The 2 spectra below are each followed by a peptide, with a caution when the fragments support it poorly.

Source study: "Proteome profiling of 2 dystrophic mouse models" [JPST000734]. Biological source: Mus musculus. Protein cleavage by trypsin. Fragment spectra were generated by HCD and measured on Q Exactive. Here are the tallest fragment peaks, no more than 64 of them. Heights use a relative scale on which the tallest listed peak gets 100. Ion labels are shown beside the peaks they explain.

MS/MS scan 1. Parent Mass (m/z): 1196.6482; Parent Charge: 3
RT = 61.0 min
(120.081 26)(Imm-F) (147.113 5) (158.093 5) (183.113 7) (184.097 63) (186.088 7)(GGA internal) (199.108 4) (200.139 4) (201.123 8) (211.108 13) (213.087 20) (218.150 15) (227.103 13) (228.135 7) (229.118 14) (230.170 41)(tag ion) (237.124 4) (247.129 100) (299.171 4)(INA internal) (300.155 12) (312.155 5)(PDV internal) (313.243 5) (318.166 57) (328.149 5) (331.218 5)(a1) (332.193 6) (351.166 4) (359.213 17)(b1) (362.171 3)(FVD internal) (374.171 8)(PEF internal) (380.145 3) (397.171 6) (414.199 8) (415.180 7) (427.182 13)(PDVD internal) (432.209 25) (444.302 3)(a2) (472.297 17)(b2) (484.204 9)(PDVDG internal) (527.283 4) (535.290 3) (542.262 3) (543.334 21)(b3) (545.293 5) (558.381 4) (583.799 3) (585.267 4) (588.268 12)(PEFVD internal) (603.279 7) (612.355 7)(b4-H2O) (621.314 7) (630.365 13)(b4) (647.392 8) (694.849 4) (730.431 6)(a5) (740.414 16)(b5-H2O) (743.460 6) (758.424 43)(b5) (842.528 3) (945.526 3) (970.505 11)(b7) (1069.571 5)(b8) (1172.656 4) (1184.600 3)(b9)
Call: [TMT6plex]-ELASQPDVDGFLVGGASLK[Succinyl]PEFVDIINAK[TMT6plex] - 0.40
Precursor neutral mass: 3586.923 Da

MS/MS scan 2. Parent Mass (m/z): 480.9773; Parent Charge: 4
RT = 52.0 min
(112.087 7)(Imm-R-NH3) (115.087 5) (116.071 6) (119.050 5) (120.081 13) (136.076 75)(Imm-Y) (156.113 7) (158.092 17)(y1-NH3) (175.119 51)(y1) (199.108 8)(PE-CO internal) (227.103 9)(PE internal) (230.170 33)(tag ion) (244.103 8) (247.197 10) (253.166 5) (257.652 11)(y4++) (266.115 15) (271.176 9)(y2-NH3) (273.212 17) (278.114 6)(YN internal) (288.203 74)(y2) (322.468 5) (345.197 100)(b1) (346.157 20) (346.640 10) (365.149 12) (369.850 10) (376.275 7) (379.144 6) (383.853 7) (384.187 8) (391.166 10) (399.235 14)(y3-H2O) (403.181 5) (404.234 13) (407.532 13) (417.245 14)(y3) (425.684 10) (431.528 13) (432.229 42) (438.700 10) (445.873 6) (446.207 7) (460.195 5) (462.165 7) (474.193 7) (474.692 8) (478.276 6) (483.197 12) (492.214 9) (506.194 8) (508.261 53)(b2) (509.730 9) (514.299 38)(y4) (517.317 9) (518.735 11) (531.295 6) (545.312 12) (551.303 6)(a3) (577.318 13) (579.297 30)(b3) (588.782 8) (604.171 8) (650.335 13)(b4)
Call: [TMT6plex]-DYAAYNVLDDPELR with a calcium ion in place of two protons (+37.947 Da); the site is not settled - 0.90
Protein: Glutaredoxin-related protein 5, mitochondrial (Glrx5, Q80Y14)
Protein's organism: Mus musculus
Precursor neutral mass: 1919.880 Da